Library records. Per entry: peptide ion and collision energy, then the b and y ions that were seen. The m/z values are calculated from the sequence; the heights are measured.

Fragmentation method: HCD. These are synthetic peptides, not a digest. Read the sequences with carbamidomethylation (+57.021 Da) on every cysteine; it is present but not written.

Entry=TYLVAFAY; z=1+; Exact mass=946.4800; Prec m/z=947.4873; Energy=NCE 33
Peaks
(265.118,100) b2,(378.202,98) b3,(477.271,20) b4,(548.308,15) b5,(253.118,11) y2,(182.081,6) y1,
(695.376,4) b6,(400.187,3) y3,(471.224,1) y4,(766.413,1) b7
$$$$

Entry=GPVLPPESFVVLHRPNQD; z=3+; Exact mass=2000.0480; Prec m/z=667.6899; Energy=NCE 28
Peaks
(817.918,100) y14^2+,(254.150,21) b3,(874.460,12) y15^2+,(155.081,9) b2,(367.234,8) b4,(769.392,8) y13^2+,
(923.994,3) y16^2+,(629.300,2) y5,(766.359,2) y6,(879.443,2) y7,(924.483,2) b9,(473.199,1) y4,
(978.512,1) y8
$$$$

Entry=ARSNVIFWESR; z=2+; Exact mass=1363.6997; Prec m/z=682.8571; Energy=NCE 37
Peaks
(262.151,100) y2,(175.119,37) y1,(724.341,37) y5,(788.441,35) b7,(837.425,33) y6,(1137.569,30) y9,
(641.373,26) b6,(1103.563,24) b9,(577.273,17) y4,(528.289,15) b5,(228.146,13) b2,(974.521,13) b8,
(936.494,11) y7,(391.194,9) y3,(1050.537,9) y8,(429.220,7) b4,(315.178,4) b3,(647.339,4) y10^2+,
(1190.595,4) b10
$$$$

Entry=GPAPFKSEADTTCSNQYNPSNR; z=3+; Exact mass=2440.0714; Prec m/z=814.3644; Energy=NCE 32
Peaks
(473.247,100) y4,(750.353,52) y6,(587.290,51) y5,(814.409,39) b8,(1079.486,25) y9,(155.081,23) b2,
(878.411,18) y7,(992.454,18) y8,(226.119,15) b3,(1239.517,14) y10,(1000.473,12) b10,(175.119,9) y1,
(376.194,9) y3,(1101.521,9) b11,(1202.569,9) b12,(289.162,7) y2,(885.446,6) b9,(1340.565,5) y11,
(551.264,4) b11^2+,(598.335,4) b6,(846.370,4) b16^2+,(1362.599,4) b13,(470.240,3) b5,(237.127,2) y4^2+,
(323.171,2) b4,(1449.631,2) b14
$$$$

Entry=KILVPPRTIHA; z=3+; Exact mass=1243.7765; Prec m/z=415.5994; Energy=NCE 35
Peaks
(396.230,100) y7^2+,(791.452,79) y7,(694.399,22) y6,(227.114,13) y2,(890.521,11) y8,(445.764,7) y8^2+,
(242.186,4) b2,(347.703,4) y6^2+,(454.339,3) b4,(597.347,3) y5,(1003.605,3) y9,(355.270,2) b3,
(509.842,2) b9^2+,(453.300,1) b8^2+,(558.848,1) y10^2+
$$$$

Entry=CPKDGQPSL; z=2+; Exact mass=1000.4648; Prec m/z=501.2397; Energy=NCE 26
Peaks
(686.293,100) b6,(316.187,72) y3,(435.692,35) b8^2+,(392.176,24) b7^2+,(870.377,7) b8,(132.102,6) y1,
(343.650,6) b6^2+,(219.134,5) y2,(558.234,3) b5,(841.441,3) y8,(258.091,2) b2,(386.186,2) b3,
(421.224,2) y8^2+,(744.389,2) y7
$$$$